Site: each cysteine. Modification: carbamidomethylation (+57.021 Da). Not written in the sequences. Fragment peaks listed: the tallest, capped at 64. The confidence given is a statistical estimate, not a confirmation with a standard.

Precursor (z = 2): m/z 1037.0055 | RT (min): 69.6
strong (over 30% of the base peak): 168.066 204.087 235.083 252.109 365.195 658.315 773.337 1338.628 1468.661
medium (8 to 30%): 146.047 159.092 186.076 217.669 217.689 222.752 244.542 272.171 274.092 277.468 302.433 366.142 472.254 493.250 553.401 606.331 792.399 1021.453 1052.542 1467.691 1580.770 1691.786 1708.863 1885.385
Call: NHLQLEGLFFTN[Deamidated]GEHTSK
Chance of being right: 99%
Lower-ranked matches: none in contention
Precursor mass error: +0.1 ppm | Bond coverage: 10 of 17 | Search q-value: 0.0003 | Source protein: Apolipoprotein B-100 (APOB, P04114) | Position in protein: 3569-3586 | Precursor neutral mass: 2071.996 Da
Annotation:
* 472.25 = y4
* 658.32 = y6 +GE
* 773.34 = y7 +N[Deamidated]
* 1021.45 = y9 +FT
* 1338.63 = y12 +GLF
* 1467.69 = y13 +E
* 1580.77 = y14 +L
* 252.11 = b2 +NH
* 365.20 = b3 +L
* 493.25 = b4 +Q
* 606.33 = b5 +L
* 792.40 = b7 +EG
* 1052.54 = b9 +LF
* 1691.79 = y15-NH3
* 235.08 = b2-NH3

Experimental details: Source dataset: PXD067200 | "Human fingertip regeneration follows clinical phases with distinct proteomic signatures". Sample species: Homo sapiens. Experimental condition: material: wound fluid; clinical group: fingertip amputation wound; treatment: silicone finger cap. Enzyme used for proteolysis: trypsin. What were the spectra measured on? Q Exactive HF.